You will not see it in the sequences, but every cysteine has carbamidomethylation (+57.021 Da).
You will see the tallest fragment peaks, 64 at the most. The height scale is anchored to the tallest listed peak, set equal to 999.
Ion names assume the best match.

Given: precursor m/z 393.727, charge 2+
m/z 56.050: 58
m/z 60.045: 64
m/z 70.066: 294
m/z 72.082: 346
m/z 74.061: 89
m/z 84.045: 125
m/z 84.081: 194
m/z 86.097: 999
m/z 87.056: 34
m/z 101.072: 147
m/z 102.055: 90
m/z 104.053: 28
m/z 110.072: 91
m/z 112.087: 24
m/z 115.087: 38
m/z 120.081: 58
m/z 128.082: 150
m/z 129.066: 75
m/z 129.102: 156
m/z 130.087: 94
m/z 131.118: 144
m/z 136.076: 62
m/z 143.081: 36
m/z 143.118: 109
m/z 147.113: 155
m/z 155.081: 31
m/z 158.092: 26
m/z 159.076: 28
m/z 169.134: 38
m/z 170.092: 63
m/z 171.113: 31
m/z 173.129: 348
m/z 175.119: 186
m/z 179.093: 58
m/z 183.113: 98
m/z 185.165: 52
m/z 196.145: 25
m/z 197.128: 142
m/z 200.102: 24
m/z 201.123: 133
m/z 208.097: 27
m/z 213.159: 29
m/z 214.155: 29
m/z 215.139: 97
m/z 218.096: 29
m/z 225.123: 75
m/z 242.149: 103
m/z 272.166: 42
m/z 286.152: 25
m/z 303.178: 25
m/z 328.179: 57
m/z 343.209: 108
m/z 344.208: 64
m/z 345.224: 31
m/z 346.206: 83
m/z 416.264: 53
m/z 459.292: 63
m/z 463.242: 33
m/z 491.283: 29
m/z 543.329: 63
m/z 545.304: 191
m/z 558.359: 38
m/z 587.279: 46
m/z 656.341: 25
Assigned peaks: 175.119 y1; 345.224 y3; 545.304 y5; 242.149 b2; 158.092 y1-NH3; 225.123 b2-NH3; 101.072 a1; 214.155 a2; 72.082 imm(V); 84.045 imm(E-H2O); 86.097 imm(L/I); 102.055 imm(E); 112.087 imm(R-NH3)
Likeliest peptide: QIAEAVR
Est. probability: 0.30
Other possibilities: LGAELQR (confidence 0.20)
Observed mass: 785.439 Da

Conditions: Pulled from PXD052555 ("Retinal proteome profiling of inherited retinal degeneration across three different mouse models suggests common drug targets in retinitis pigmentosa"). Sample: Mus musculus. Retinal proteomes of inherited retinal degeneration mouse models were compared with age- and sex-matched wild-type mice to find shared disease pathways and possible drug targets in retinitis pigmentosa. This set holds the rd10 cohort reared in darkness to postnatal day 28, then moved to cyclic light and sampled at postnatal day 38, with 6 rd10 and 6 wild-type retinas analysed by data-dependent acquisition. Conditions of this sample: material: retina; genotype: wild type; health: healthy; time: postnatal day 38; setting: dark rearing to postnatal day 28, then cyclic light rearing for 9 days; sex: female. The protease here was trypsin. Acquisition: HCD on Q Exactive.